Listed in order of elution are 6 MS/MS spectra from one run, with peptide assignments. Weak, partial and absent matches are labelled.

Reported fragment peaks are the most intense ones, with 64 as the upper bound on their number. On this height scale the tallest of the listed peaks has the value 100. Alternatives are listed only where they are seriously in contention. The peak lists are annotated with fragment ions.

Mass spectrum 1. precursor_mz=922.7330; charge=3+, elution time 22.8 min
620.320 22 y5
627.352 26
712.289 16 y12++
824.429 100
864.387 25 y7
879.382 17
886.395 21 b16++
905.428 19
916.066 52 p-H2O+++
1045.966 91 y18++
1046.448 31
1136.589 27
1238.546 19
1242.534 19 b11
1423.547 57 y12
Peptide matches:
#1 EEDDGKPKVEDVGEDEEEDTDKEK via the M+2 peak (0.90)
Molecular formula: C111H174N28O54; Calculated monoisotopic mass: 2763.1730 Da; Organism: Nasonia vitripennis

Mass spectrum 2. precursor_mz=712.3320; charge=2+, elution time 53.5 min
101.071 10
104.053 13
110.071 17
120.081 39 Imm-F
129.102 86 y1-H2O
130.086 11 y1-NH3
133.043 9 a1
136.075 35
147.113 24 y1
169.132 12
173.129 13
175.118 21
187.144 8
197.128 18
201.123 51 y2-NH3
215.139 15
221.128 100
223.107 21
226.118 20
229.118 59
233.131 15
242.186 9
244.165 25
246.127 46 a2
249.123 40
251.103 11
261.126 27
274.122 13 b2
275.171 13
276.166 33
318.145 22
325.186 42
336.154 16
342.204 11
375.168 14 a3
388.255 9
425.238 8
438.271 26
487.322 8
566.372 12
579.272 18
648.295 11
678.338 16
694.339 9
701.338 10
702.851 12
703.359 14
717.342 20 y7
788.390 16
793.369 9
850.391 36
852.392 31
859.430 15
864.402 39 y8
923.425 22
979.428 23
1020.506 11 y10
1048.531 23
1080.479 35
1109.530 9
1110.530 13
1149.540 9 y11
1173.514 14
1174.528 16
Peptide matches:
#1 C(+57.02)IEGVFPEASDAK via the M+1 peak (0.70)

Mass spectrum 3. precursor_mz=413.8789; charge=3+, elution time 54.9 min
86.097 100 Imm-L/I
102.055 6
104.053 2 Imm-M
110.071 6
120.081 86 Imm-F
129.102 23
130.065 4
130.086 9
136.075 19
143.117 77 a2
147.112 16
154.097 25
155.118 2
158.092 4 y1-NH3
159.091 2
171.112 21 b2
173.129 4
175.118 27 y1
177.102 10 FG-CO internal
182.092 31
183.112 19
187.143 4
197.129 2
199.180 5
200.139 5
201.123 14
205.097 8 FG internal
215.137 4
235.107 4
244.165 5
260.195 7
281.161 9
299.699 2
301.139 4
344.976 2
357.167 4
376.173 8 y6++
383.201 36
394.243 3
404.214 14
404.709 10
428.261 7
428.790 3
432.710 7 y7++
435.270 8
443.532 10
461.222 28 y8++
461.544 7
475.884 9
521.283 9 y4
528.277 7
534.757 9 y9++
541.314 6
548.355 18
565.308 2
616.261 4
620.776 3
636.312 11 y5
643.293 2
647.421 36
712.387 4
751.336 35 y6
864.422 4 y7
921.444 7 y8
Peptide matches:
#1 GLFGIDDSMKR via the M+1 peak (0.99)
Molecular formula: C53H87N15O17S; Calculated monoisotopic mass: 1237.6125 Da; Organism: Nasonia vitripennis

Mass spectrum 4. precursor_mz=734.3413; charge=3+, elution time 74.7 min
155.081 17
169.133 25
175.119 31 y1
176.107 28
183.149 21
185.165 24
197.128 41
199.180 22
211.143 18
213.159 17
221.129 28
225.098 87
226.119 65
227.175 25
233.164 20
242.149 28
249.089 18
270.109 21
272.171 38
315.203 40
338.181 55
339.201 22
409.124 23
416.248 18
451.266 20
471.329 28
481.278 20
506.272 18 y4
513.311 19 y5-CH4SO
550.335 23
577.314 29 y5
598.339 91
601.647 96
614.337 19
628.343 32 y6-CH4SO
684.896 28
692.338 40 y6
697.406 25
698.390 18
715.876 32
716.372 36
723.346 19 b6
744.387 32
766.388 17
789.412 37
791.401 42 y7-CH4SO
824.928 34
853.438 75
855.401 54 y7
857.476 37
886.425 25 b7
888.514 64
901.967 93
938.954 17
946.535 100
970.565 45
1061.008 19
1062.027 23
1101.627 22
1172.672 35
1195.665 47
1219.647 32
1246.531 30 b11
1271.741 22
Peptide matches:
#1 KFFDANYSGTDVYDALAM(+15.99)R via the M+1 peak (0.90)
Molecular formula: C98H142N24O32S; Calculated monoisotopic mass: 2198.9943 Da; Organism: Nasonia vitripennis

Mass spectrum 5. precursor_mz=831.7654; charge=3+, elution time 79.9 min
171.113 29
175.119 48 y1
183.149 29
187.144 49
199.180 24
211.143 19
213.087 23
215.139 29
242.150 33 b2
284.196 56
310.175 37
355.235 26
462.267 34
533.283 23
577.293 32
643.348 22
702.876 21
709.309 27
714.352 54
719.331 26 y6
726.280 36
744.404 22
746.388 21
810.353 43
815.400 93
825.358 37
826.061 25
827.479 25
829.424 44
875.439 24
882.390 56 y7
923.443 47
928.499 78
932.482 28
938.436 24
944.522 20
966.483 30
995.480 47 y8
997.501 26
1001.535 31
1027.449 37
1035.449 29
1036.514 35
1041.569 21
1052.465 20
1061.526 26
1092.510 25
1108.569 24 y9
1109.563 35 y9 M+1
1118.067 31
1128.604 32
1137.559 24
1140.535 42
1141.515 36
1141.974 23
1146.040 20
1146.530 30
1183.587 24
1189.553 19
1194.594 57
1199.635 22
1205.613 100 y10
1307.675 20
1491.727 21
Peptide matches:
#1 QISKDELVTC(+57.02)LPILYSNVEDR via the M+1 peak (0.90)
Molecular formula: C108H178N28O37S; Calculated monoisotopic mass: 2491.2628 Da

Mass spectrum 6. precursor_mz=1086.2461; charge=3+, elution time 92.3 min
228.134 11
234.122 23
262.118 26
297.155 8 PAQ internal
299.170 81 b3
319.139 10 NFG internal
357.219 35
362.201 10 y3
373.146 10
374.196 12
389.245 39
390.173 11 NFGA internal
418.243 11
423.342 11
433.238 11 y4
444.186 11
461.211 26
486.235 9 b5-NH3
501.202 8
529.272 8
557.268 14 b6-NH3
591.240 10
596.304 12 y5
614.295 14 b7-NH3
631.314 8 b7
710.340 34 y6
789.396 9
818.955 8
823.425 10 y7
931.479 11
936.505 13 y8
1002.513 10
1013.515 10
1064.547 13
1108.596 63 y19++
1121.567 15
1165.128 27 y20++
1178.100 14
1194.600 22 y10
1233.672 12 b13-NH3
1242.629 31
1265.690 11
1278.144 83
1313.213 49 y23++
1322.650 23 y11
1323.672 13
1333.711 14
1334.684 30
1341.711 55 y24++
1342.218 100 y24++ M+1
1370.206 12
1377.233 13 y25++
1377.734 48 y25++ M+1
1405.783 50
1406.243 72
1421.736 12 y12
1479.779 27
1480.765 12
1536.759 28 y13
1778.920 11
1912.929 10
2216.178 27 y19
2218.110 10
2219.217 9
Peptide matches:
#1 AINFGAGPAQLPLEVLKDVQEELLNYANTK via the M+1 peak (0.75)
#2 AINFGAGPAQ(+0.98)LPLEVLKDVQEELLNYANTK (0.10)
A deamidated peptide is hard to tell from a heavier isotope of the unmodified one.
Organism: Nasonia vitripennis

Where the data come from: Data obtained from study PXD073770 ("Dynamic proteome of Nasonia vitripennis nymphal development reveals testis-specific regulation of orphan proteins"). Sample from Nasonia vitripennis. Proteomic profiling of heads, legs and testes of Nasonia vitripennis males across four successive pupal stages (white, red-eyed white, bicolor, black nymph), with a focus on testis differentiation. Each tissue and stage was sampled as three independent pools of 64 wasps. Cleaved with trypsin. Instrument of acquisition: Q Exactive HF.